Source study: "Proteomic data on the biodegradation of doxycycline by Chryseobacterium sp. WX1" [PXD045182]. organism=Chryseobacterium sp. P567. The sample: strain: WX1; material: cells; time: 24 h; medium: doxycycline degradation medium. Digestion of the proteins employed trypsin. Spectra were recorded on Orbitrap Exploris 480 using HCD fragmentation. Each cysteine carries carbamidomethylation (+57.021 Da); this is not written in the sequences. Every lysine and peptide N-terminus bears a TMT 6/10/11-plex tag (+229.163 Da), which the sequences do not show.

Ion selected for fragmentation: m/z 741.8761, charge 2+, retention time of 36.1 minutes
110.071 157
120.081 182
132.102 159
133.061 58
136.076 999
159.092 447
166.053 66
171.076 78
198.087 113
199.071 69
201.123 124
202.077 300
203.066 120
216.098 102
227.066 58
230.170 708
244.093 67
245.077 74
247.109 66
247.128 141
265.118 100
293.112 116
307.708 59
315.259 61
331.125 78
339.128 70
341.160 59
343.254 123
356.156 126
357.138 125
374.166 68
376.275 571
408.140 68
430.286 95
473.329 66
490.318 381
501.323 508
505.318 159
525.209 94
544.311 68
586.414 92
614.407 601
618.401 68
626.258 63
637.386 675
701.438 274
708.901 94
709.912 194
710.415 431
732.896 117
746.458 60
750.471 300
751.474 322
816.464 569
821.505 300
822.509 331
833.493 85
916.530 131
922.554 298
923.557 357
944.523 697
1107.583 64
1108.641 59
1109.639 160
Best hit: LSAISDQYEDI (prob. 99%)
Formula: C62[13C]4H104N13[15N]O24
Theoretical neutral mass: 1481.7452 Da
Precursor error: -5.1 ppm
Share of listed intensity explained: 40%
Bond coverage: 10 of 10
Stretches of unproven order: none
Marked peaks:
* 136.076 = immonium Y
* 230.170 = cleaved tag
* 944.523 = b7+
* 614.407 = b4+
* 816.464 = b6+
* 501.323 = b3+
* 701.438 = b5+
* 132.102 = y1+
* 247.128 = y2+
* 916.530 = a7+
* 343.254 = b1+
* 430.286 = b2+
* 586.414 = a4+
* 331.125 = int SDQ
* 408.140 = int YED
* 473.329 = a3+
* 1107.583 = b8+
* 315.259 = a1+